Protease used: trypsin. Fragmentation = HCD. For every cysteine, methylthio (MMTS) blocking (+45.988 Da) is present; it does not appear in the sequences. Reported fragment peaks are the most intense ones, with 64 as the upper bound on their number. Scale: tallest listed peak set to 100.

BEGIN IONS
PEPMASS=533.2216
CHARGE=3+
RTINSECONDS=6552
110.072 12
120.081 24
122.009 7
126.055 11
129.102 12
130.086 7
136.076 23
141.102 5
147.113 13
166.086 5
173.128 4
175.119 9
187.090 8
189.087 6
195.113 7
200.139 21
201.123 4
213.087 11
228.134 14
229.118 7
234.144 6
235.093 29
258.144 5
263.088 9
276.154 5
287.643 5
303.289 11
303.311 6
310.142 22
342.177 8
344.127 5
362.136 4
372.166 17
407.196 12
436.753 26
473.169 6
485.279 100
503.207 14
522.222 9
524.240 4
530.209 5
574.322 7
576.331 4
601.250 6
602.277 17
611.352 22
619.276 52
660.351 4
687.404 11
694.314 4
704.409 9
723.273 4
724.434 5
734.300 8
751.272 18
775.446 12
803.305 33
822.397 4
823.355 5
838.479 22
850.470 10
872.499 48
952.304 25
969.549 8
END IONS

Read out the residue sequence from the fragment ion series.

The precursor at m/z 533.2216, charge 3+, has a neutral mass of 1596.643 Da.

y ions: C-terminus first, starting mass water plus a proton (19.018):
y1 147.113: +128.095 = K
y2 276.154: +129.041 = E
y3 407.196: +131.042 = M
y4 522.222: +115.026 = D
y5 619.276: +97.054 = P
y6 734.300: +115.024 = D
Step from the final y ion to the whole peptide (MH+): 863.35 = an unread stretch

Reading from the N-terminal end, the b series starts at a proton (1.007):
b 372.166: +371.159 = an unread stretch
b 503.207: +131.041 = M
b 602.277: +99.070 = V
b 751.272: +148.995 = C(+45.99)

Between the cleavages of b 751.272 and y 734.300, by the precursor mass: 113.09 = L/I

What the steps support is {371.159}MVCLDPDMEK; they leave the rest open. L stands for leucine or isoleucine, which have the same mass.

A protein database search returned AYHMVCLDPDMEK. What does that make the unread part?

AYH weighs 371.159, for the gap of 371.159.
Its calculated mass is 1596.644 Da, and the precursor gives 1596.643.

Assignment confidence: secure, 99%
Peak annotations: 619.276 y5, 136.076 imm(Y), 310.142 y5^2, 751.272 b6, 372.166 b3, 602.277 b5, 503.207 b4, 147.113 y1, 110.072 imm(H), 129.102 y1-H2O, 407.196 y3, 522.222 y4, 734.300 y6, 130.086 y1-NH3, 473.169 PDME internal, 258.144 y2-H2O, 276.154 y2, 344.127 PDM internal, 723.273 a6